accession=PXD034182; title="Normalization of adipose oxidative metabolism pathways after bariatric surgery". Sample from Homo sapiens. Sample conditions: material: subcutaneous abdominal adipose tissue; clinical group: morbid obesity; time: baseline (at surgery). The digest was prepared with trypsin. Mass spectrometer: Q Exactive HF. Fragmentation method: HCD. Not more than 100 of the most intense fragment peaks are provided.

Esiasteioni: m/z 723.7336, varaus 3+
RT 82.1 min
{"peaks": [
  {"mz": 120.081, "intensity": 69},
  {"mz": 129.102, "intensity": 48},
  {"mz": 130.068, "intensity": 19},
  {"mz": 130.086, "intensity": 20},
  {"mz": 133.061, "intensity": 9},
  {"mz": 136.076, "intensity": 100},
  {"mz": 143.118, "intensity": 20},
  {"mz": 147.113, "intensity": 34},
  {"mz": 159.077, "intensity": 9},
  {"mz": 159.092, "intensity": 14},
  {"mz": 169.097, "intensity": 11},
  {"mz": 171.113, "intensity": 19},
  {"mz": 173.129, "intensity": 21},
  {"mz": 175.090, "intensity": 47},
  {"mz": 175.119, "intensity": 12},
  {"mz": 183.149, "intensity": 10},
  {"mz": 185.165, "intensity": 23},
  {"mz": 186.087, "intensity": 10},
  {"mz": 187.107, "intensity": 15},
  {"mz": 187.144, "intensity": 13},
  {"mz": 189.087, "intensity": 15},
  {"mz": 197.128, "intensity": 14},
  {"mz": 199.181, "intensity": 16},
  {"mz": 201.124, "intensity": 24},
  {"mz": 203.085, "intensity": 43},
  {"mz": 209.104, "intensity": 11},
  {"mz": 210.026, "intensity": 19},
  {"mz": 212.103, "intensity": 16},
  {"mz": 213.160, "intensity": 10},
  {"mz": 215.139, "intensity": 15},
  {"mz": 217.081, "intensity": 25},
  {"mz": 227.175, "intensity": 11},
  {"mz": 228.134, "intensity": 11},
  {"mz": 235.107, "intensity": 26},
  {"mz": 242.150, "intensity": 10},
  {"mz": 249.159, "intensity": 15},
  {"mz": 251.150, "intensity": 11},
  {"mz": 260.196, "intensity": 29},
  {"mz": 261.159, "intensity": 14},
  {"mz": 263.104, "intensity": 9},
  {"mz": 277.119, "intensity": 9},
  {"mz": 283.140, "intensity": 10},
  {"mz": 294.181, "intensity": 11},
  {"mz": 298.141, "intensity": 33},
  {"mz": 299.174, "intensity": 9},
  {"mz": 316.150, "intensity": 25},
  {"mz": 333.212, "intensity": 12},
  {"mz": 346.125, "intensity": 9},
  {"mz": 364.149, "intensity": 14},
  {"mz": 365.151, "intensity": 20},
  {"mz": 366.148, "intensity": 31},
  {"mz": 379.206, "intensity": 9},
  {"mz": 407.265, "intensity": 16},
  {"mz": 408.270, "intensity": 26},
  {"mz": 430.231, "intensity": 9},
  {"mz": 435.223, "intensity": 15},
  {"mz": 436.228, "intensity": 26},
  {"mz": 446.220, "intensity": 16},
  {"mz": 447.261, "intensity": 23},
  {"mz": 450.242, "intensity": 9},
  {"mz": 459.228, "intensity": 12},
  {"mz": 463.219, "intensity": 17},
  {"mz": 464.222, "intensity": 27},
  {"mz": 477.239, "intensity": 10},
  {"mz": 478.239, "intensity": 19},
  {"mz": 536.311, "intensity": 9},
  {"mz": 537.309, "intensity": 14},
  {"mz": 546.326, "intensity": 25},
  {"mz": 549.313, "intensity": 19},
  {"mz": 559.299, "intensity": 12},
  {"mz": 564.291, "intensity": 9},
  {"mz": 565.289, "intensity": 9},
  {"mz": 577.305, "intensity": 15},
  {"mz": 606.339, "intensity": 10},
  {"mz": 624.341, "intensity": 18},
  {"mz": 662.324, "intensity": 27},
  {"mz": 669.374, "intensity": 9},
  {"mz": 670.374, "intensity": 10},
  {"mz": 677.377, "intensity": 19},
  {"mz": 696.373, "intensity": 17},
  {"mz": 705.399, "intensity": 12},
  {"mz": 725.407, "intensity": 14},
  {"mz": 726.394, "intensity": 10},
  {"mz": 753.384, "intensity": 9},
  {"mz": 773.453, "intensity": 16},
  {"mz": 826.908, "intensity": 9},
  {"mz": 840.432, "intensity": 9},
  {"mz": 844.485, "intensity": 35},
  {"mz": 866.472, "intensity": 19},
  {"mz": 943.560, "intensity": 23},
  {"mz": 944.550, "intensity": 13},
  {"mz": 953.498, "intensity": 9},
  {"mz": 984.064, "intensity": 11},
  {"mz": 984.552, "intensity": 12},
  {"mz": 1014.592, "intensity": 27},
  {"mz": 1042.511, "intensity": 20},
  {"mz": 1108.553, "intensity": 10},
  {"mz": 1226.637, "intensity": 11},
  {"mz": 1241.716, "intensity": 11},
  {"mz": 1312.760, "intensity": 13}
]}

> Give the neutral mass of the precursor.
That works out to 2168.179 Da: (m/z − 1.00728) × 3.

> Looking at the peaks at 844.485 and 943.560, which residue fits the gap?
For a gap of 99.075, the match is valine (V), with residue mass 99.068.

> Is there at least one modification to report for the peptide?
None.

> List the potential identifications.
MAYLAGLHANIAVANIVNSVK
Chance of being right: 0.99

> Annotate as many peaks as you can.
147.113 → y1
333.212 → y3
447.261 → y4
546.326 → y5
773.453 → y7
844.485 → y8
943.560 → y9
1014.592 → y10
1241.716 → y12
1312.760 → y13
725.407 → y14++
984.064 → y19++
203.085 → b2
366.148 → b3
1042.511 → b10
1226.637 → b12
129.102 → y1-H2O
130.086 → y1-NH3
430.231 → y4-NH3
953.498 → b19-H2O++
175.090 → a2
242.150 → int. LAG
299.174 → int. ANI
379.206 → int. AGLH
436.228 → int. LHAN
136.076 → imm Y

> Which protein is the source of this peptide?
Ferroptosis suppressor protein 1 (AIFM2, Q9BRQ8), residues 294 to 314.